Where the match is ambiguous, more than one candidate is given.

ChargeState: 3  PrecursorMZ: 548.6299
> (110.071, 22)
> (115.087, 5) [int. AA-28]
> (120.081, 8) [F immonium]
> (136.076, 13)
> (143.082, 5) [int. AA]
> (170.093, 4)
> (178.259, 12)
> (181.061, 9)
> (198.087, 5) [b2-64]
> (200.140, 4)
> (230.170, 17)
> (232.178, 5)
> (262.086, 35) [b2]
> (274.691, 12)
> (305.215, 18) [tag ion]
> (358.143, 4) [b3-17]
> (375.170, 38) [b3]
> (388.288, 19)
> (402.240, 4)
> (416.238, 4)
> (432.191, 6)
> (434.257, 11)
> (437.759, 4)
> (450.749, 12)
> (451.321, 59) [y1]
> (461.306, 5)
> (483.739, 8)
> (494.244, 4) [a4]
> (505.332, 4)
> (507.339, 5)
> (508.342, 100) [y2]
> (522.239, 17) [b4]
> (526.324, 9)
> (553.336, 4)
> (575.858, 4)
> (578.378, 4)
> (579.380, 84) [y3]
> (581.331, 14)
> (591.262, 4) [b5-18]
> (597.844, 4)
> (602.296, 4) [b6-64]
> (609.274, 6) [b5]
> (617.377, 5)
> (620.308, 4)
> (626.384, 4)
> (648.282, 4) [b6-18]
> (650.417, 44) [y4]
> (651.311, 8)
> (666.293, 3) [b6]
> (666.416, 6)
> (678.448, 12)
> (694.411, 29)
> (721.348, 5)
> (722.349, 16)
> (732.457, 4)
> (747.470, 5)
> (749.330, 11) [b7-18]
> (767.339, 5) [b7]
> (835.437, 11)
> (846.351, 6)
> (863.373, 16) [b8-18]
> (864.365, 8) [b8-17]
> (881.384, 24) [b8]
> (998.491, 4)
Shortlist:
* NM(+15.99)LFSGTNIAAGK(+304.21) (very high, 99%)
Mods: oxidation on M2 and a TMTpro tag on K13
Theoretical neutral mass: 1642.8673 Da
Precursor mass error: +0.3 ppm
Bond coverage: 11 of 12
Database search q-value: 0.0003
Observed mass: 1642.868 Da

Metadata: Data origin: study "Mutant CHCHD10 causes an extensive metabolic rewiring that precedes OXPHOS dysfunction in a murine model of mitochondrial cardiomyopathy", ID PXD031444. Sample species: Mus musculus. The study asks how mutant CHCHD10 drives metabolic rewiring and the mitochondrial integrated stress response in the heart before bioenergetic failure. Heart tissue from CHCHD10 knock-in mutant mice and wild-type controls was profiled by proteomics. The sample: material: heart. Protease: trypsin. Peptides were fragmented with HCD and the spectra were recorded on Orbitrap Fusion Lumos.